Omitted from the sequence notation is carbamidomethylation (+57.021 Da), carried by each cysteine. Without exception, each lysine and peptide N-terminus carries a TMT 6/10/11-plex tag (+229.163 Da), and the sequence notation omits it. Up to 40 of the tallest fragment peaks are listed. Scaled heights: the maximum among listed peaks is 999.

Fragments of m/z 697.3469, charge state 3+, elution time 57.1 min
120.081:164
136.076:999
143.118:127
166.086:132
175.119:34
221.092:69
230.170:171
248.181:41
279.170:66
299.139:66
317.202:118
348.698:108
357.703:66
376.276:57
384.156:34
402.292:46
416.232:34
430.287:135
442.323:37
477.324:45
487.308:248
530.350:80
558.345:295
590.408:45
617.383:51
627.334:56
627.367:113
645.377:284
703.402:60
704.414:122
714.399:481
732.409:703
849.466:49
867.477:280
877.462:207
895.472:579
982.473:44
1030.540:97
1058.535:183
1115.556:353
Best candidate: LVCTILDTCGQYFDR
Estimated confidence: low
Precursor neutral mass: 2089.019 Da
Fragment assignments: 120.08 imm. F; 136.08 imm. Y; 175.12 y1; 230.17 tag ion; 442.32 b2; 703.40 b4

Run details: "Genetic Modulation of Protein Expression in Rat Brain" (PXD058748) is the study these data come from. Sample species: Rattus norvegicus. The sample: material: whole brain. For digestion, trypsin was used. Note that the data were acquired on Orbitrap Fusion with HCD fragmentation.